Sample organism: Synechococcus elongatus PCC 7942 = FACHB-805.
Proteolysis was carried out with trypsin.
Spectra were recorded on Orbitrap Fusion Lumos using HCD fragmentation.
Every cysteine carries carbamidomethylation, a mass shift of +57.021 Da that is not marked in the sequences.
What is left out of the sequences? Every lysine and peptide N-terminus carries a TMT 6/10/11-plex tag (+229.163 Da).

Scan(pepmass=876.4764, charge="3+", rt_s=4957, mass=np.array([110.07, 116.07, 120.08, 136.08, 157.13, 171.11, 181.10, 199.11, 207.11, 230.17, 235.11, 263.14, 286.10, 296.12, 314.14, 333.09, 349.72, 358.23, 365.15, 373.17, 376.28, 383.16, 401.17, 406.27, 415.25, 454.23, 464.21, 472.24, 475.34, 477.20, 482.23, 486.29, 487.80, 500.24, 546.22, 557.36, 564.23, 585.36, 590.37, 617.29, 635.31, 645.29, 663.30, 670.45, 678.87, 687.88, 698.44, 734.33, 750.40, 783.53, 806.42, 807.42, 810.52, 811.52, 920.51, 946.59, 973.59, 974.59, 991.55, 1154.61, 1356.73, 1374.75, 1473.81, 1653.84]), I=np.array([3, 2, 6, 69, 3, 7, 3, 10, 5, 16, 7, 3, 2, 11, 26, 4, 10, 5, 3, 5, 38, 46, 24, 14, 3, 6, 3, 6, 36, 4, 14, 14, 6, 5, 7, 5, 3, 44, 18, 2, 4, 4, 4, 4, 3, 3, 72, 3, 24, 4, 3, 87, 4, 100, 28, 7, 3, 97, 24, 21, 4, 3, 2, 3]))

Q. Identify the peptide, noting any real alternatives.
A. QGAVILYPTDSVYAIGCDVK (0.99)

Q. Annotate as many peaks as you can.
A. {"imm. Y": 136.08, "AV internal": 171.11, "PT-H2O internal": 181.10, "PT internal": 199.11, "YA-CO internal": 207.11, "cleaved tag": 230.17, "YA internal": 235.11, "VY internal": 263.14, "PTD-H2O internal": 296.12, "PTD internal": 314.14, "GCD internal": 333.09, "b1": 358.23, "y1": 376.28, "PTDS internal": 401.17, "b2": 415.25, "y2": 475.34, "YPTD internal": 477.20, "b3": 486.29, "PTDSV internal": 500.24, "a4": 557.36, "b4": 585.36, "y3": 590.37, "PTDSVY internal": 663.30, "a5": 670.45, "b5": 698.44, "y4": 750.40, "a6": 783.53, "y5": 807.42, "b6": 811.52, "y6": 920.51, "a7": 946.59, "b7": 974.59, "y7": 991.55, "y8": 1154.61, "b11-H2O": 1356.73, "b11": 1374.75, "b12": 1473.81, "y13": 1653.84}

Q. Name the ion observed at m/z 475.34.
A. What appears at m/z 475.34 is y2, namely the last 2 residues (VK), charge 1+.

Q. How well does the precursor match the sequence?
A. The m/z should be 876.4767 in theory, so the error is -0.3 ppm.